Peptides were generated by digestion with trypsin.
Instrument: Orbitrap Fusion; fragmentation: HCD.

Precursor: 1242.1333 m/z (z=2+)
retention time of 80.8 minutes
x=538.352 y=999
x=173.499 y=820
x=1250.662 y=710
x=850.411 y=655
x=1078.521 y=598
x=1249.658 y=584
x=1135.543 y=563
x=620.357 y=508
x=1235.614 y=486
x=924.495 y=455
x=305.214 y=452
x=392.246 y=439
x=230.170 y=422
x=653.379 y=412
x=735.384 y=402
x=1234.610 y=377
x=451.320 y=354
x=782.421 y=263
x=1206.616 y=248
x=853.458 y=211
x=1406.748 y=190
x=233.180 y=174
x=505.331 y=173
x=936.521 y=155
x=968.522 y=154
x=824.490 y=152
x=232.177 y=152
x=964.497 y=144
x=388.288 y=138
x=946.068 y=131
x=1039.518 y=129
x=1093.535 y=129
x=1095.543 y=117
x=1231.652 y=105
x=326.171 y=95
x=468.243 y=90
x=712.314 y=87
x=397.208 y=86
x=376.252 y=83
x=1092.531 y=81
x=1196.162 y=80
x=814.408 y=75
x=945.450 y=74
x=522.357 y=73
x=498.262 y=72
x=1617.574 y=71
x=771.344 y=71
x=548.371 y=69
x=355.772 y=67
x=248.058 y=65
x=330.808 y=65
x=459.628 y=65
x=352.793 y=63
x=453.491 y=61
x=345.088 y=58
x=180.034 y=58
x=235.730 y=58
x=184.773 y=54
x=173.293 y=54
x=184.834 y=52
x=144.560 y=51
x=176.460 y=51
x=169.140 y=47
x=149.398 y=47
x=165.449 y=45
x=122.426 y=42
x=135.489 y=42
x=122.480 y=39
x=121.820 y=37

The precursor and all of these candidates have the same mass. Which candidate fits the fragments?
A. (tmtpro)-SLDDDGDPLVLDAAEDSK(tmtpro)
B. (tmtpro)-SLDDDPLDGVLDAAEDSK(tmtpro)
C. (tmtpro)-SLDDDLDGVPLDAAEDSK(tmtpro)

Answer: C
Matched b and y ions by option: 12 for A, 12 for B and 16 for C.

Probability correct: 99%
Labelled peaks:
451.320: y1
538.352: y2
653.379: y3
782.421: y4
853.458: y5
924.495: y6
1039.518: y7
1249.658: y9
392.246: b1
505.331: b2
620.357: b3
735.384: b4
850.411: b5
1078.521: b7
1135.543: b8
1234.610: b9
1231.652: y9-H2O
1206.616: a9
326.171: internal PLD
397.208: internal PLDA
468.243: internal PLDAA
305.214: whole tag
1235.614: b9+i
1250.662: y9+i